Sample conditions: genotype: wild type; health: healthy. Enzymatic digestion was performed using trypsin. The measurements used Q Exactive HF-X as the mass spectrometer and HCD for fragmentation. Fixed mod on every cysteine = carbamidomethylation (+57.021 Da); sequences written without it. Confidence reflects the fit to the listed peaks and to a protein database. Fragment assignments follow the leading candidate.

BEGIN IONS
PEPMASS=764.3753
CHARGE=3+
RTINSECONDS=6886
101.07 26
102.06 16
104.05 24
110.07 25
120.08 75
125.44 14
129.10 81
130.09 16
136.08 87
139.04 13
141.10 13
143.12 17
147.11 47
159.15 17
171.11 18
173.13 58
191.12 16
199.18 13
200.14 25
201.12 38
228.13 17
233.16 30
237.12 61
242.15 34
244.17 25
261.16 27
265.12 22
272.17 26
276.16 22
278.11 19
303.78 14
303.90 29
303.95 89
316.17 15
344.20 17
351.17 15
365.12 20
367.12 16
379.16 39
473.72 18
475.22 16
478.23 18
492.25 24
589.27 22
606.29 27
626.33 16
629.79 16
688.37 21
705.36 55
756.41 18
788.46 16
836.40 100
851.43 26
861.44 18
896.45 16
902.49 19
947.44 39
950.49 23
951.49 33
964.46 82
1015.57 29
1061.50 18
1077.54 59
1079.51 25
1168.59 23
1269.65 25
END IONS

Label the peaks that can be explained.
147.11 [y(1)]; 276.16 [y(2)]; 478.23 [y(4)]; 606.29 [y(5)]; 705.36 [y(6)]; 836.40 [y(7)]; 964.46 [y(8)]; 1077.54 [y(9)]; 265.12 [b(2)]; 379.16 [b(3)]; 492.25 [b(4)]; 129.10 [y(1)-H2O]; 130.09 [y(1)-NH3]; 589.27 [y(5)-NH3]; 947.44 [y(8)-NH3]; 473.72 [y(8)-H2O++]; 475.22 [b(4)-NH3]; 237.12 [a(2)]; 351.17 [a(3)]; 143.12 [int(LG-CO)]; 171.11 [int(LG)]; 200.14 [int(NL-CO)]; 228.13 [int(NL)]; 242.15 [int(LQ)]; 278.11 [int(YN)]; 101.07 [imm Q]; 102.06 [imm E]; 104.05 [imm M]; 136.08 [imm Y]

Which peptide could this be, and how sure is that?
  TYNLGTGTGYSVLQMVQAMEK	high, 99%